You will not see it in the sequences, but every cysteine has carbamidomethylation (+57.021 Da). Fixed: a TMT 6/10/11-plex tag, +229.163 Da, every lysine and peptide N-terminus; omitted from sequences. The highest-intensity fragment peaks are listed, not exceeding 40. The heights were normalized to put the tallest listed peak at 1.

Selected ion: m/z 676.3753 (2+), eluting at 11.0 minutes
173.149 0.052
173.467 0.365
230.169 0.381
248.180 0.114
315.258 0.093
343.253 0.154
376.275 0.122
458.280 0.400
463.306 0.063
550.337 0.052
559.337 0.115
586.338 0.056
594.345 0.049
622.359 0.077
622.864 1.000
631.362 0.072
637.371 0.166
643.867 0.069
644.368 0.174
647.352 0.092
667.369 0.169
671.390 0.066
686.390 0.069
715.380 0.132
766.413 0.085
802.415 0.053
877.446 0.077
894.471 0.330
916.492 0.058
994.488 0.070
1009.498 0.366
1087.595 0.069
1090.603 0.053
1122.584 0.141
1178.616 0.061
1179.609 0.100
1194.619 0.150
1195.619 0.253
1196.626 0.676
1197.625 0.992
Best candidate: IDQESSSK
How sure: very high
Formula: C51[13C]8H100N12[15N]2O21
Monoisotopic mass: 1350.7397 Da
Mass error: -2.7 ppm
Matched intensity: 35%
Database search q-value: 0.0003
From protein: Fe2OG dioxygenase domain-containing protein (CTHT_0047190, G0S9U3)
Position in protein: 498-505
Protein's organism: Chaetomium thermophilum
Assigned peaks: 376.275 is y1; 463.306 is y2; 550.337 is y3; 637.371 is y4; 766.413 is y5; 894.471 is y6; 1009.498 is y7; 343.253 is b1; 458.280 is b2; 586.338 is b3; 715.380 is b4; 802.415 is b5; 877.446 is y6-17; 315.258 is a1; 667.369 is precursor-18^2; 230.169 is cleaved tag

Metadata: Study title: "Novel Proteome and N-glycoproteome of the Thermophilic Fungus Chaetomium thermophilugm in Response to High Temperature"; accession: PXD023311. The origin of the sample is Thermochaetoides thermophila. Experimental condition: strain: CGMCC 3.17990; material: mycelium; medium: CCM medium; time: 3 days growth; temperature: 30, 50 and 55 °C mixed in one TMT set; fraction: 7. The protein sample was treated with trypsin for digestion. The measurements used Q Exactive Plus as the mass spectrometer and HCD for fragmentation.